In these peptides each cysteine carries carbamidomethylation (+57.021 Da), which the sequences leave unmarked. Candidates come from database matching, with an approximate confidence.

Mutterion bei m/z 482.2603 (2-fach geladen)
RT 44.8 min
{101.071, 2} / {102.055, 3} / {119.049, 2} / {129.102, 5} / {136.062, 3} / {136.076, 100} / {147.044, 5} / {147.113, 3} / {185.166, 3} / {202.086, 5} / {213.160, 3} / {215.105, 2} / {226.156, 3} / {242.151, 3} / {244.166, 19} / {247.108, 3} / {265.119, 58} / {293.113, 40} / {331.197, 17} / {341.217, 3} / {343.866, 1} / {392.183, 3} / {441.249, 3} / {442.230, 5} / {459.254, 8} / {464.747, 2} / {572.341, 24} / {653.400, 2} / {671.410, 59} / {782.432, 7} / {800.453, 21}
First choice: YEVLQSPK 0.99
Mods: none | Residues whose order the peaks leave open: none
Peaks accounted for:
147.11 y1+
244.17 y2+
331.20 y3+
459.25 y4+
572.34 y5+
671.41 y6+
800.45 y7+
293.11 b2+
392.18 b3+
129.10 y1-H2O+
226.16 y2-H2O+
441.25 y4-H2O+
442.23 y4-NH3+
653.40 y6-H2O+
265.12 a2+
185.17 int. VL-CO
213.16 int. VL
242.15 int. LQ
341.22 int. VLQ
101.07 imm. Q
102.06 imm. E
136.08 imm. Y

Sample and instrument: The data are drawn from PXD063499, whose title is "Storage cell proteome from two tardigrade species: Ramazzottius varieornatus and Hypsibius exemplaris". Organisms in this study: Ramazzottius varieornatus and Hypsibius exemplaris. Recorded for this sample: material: storage cells; treatment: starved 48 h. Protein cleavage by trypsin. Measured on Orbitrap Exploris 480 (HCD).